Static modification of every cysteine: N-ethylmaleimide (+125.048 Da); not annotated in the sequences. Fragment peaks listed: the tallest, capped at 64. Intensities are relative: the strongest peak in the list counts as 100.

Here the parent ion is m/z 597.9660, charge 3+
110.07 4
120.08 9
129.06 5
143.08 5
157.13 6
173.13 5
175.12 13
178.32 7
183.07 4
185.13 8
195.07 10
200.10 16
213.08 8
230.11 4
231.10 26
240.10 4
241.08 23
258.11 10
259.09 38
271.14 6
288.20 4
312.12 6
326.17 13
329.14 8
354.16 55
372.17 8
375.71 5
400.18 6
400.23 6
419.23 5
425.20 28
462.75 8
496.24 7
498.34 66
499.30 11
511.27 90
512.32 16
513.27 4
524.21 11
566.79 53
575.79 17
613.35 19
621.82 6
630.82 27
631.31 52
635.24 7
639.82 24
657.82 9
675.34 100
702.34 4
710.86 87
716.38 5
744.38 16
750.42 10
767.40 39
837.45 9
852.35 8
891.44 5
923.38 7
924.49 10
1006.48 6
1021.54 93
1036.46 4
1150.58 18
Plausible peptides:
* EELAAQEPSSHDPILR (99%)
Modifications: none
Elemental formula: C76H122N22O28
Monoisotopic mass: 1790.8799 Da
Intensity explained: 85%
Cleavages seen: 12 of 15
Precursor neutral mass: 1790.876 Da
Order not shown by the fragments: H11-D12, P13-I14
What each peak is: imm(H) at 110.07, int(AA) at 143.08, int(LA-CO) at 157.13, y1 at 175.12, int(LA) at 185.13, int(AQ) at 200.10, int(DP) at 213.08, int(QE-CO) at 230.11, a2 at 231.10, int(QE-H2O) at 240.10, b2-H2O at 241.08, int(QE) at 258.11, b2 at 259.09, int(AAQ) at 271.14, y2 at 288.20, int(DPI) at 326.17, int(AQE) at 329.14, b3-H2O at 354.16, b3 at 372.17, y6^2+ at 375.71, int(AAQE) at 400.18, y7^2+ at 419.23, b4-H2O at 425.20, y8^2+ at 462.75, b5-H2O at 496.24, y4 at 498.34, y9^2+ at 511.27, int(PSSHD) at 524.21, y10-H2O^2+ at 566.79, y10^2+ at 575.79, y11-H2O^2+ at 630.82, y11-NH3^2+ at 631.31, y11^2+ at 639.82, y12^2+ at 675.34, y13-NH3^2+ at 702.34, y13^2+ at 710.86, y6 at 750.42, y14^2+ at 767.40, y7 at 837.45, y8 at 924.49, y9 at 1021.54, y10 at 1150.58

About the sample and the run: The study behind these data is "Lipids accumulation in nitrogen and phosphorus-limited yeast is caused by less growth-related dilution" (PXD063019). Species listed for the study: Yarrowia lipolytica and Rhodotorula toruloides. Sample conditions: strain: IFO0880; material: cells; method: label-free data-dependent acquisition, Orbitrap Fusion Lumos. Proteolysis: trypsin. Fragmented by HCD.